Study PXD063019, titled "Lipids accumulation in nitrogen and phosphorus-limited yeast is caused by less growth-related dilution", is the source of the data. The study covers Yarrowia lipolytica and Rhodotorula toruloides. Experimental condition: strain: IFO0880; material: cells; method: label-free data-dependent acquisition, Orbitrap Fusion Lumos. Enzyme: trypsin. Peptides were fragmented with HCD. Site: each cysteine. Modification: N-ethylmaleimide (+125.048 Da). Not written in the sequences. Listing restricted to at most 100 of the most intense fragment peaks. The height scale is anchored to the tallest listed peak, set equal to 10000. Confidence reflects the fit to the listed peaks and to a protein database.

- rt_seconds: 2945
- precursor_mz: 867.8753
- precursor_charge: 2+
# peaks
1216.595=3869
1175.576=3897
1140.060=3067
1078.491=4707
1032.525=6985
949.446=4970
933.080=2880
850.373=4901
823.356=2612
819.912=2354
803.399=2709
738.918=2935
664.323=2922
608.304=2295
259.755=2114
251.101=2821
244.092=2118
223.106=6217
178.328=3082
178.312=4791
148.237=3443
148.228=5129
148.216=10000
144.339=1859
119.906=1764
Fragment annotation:
850.373  y10
949.446  y11
1078.491  y12
244.092  b2
Potential peptides:
1) DQFEHEVADFGGGGGGR (confidence 0.90)
Modifications: none
Molecular formula: C73H103N23O27
Monoisotopic mass: 1733.7394 Da
Intensity explained: 18%
Backbone bonds with an ion: 4 of 16
Measured neutral mass: 1733.736 Da
Residues whose order the peaks leave open: D1-Q2, F3-H5, A8-R17